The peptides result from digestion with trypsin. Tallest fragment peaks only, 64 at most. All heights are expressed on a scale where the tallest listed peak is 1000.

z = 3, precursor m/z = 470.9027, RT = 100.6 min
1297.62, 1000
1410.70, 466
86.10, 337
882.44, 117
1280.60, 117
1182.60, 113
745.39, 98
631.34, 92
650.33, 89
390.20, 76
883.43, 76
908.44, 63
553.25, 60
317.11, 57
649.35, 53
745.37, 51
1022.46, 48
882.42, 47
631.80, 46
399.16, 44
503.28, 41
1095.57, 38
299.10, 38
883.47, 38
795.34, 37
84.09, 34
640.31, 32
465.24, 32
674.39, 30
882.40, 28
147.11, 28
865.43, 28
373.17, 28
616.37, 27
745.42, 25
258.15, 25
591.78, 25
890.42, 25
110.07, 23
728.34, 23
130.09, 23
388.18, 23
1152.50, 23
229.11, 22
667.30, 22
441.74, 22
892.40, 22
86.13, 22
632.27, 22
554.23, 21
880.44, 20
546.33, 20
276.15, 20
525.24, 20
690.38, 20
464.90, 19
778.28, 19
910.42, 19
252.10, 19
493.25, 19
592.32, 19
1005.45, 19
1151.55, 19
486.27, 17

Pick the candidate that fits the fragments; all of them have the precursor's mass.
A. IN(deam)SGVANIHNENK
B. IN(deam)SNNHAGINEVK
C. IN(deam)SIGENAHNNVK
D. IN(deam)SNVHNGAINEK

D. Per candidate, the matched b and y ions number 6 for A, 4 for B, 4 for C and 11 for D.

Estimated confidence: strong, 85%
Other contenders: INSN(deam)VHNGAINEK [very weak, 5%]
Peak labels (first sequence):
  1297.62 y(12)
  1410.70 parent
  86.10 Imm-L/I
  882.44 y(8)
  1280.60 y(12)-NH3
  1182.60 y(11)
  745.39 y(7)
  631.34 y(6)
  390.20 y(3)
  908.44 b(9)
  317.11 N(deam)SN internal
  503.28 y(4)
  1095.57 y(10)
  299.10 N(deam)SN-H2O internal
  640.31 y(12)-H2O^2+
  147.11 y(1)
  373.17 y(3)-NH3
  258.15 y(2)-H2O
  890.42 b(9)-H2O
  728.34 y(7)-NH3
  130.09 y(1)-NH3
  276.15 y(2)
  464.90 parent-H2O^3+